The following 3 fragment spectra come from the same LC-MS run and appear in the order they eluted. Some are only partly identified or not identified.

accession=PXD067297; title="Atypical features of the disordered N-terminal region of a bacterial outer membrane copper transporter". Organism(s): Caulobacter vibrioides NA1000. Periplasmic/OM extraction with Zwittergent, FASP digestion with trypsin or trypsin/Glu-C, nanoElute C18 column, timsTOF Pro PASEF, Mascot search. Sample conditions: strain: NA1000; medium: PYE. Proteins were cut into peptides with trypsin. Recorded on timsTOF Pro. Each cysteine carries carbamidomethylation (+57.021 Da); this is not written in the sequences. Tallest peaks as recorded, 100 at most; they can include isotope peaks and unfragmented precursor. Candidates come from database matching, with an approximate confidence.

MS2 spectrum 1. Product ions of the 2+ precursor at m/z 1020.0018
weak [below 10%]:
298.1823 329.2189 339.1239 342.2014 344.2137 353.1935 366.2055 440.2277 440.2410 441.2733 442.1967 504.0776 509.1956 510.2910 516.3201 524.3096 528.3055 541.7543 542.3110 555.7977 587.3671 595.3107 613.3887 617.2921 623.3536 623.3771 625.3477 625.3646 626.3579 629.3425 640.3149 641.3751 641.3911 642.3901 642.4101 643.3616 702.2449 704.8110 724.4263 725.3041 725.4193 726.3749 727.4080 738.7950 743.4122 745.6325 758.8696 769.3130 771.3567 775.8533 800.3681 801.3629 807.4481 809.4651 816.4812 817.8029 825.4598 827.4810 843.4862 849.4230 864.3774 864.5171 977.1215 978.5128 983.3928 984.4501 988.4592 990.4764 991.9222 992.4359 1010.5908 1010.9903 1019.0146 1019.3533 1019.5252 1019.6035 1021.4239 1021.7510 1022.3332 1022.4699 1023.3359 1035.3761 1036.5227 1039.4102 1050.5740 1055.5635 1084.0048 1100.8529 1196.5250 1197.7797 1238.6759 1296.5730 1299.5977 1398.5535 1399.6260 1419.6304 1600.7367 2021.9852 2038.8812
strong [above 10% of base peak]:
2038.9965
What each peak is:
440.2410 → y3
640.3149 → y5
984.4501 → y8
1196.5250 → y10
849.4230 → y15^2+
342.2014 → b3
441.2733 → b4
528.3055 → b5
641.3911 → b6
843.4862 → b8
1055.5635 → b10
510.2910 → b5-H2O
623.3771 → b6-H2O
724.4263 → b7-H2O
825.4598 → b8-H2O
613.3887 → a6
1010.9903 → p-H2O^2+
2038.9965 → p
Likeliest peptide: VELVSITTPDQSEAEHQR
Confidence: 60%
Other candidates: none found
Measured neutral mass: 2037.989 Da

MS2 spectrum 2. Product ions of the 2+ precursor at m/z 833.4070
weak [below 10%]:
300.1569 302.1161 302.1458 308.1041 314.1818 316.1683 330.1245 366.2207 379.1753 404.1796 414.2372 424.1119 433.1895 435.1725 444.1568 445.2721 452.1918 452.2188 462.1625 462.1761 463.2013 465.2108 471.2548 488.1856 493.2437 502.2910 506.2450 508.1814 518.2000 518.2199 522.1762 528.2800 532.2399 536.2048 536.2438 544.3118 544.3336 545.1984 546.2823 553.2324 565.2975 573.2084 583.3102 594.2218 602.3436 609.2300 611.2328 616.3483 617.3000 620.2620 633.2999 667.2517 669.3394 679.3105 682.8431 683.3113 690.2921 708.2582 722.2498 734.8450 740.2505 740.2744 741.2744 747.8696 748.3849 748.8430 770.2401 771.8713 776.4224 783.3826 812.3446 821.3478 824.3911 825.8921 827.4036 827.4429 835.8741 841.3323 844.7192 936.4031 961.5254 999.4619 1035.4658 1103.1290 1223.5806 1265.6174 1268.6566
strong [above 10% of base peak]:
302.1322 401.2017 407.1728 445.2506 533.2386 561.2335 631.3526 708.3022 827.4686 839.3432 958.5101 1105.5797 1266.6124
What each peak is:
445.2506 → y5
544.3118 → y6
631.3526 → y7
827.4686 → y9
414.2372 → y9^2+
958.5101 → y10
1105.5797 → y11
1265.6174 → y12
633.2999 → y12^2+
682.8431 → y13^2+
302.1322 → b3
401.2017 → b4
561.2335 → b5
708.3022 → b6
839.3432 → b7
936.4031 → b8
1035.4658 → b9
314.1818 → y3-NH3
471.2548 → y10-NH3^2+
690.2921 → b6-H2O
533.2386 → a5
824.3911 → p-H2O^2+
300.1569 → internal AEV
308.1041 → internal CF
407.1728 → internal VCF
Likeliest peptide: TAEVCFMPVSVGGGVR
Confidence: 99%
Other candidates: none found
Molecular formula: C71H116N20O22S2
Theoretical neutral mass: 1664.8014 Da
Bonds covered: 9 of 15
Measured neutral mass: 1664.799 Da

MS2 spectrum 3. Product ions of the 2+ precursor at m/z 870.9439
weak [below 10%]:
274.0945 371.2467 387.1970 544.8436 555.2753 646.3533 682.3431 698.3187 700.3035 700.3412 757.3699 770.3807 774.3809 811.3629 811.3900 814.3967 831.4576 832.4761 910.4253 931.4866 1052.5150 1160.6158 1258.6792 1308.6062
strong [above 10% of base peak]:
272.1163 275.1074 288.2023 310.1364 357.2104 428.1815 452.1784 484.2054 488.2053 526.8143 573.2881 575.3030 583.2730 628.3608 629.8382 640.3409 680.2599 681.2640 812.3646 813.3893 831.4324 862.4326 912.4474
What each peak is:
288.2023 → y2
646.3533 → y6
831.4324 → y8
484.2054 → b5
583.2730 → b6
811.3900 → b8
555.2753 → a6
862.4326 → p-NH3^2+
Likeliest peptide: (-17.03)-QVSEGVDLVGQTGEALR
Confidence: 90%
Other candidates: none found
Molecular formula: C73H121N21O28
Theoretical neutral mass: 1739.8690 Da
Bonds covered: 6 of 16
Measured neutral mass: 1739.873 Da